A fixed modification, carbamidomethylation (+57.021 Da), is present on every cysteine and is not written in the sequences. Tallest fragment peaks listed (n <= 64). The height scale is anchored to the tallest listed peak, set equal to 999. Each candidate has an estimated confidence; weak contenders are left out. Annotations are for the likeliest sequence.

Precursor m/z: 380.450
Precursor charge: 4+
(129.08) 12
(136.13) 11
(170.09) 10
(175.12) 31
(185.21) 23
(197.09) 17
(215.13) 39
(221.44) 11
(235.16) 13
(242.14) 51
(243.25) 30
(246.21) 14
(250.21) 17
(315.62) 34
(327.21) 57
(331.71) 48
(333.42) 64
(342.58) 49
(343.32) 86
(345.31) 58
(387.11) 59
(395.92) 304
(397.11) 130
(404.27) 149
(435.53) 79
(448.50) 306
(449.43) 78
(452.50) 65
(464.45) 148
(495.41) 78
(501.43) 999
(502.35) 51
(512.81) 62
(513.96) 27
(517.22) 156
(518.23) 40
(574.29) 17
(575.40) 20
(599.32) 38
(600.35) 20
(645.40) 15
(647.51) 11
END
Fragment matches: 175.12: y(1) +R, 343.32: y(3) +PA, 331.71: y(5)^2 +YR, 395.92: y(6)^2 +Q, 452.50: y(7)^2 +I, 517.22: y(8)^2 +E, 464.45: y(11)^3 +SDR, 599.32: b(5)-17, 600.35: b(5)-17 13C
Candidate: QSDREIQYRPAR (0.99)
Modified residues: none
Chemical formula: C63H103N23O21
Monoisotopic mass: 1517.7699 Da
Explained intensity: 25%
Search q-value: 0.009
Precursor neutral mass: 1517.771 Da
Stretches of unproven order: S2-R4, Y8-R9, P10-A11

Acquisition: Proteins were digested with trypsin. Data acquired on LTQ Orbitrap Velos. Low-resolution MS/MS; allow 0.5 m/z on fragment masses.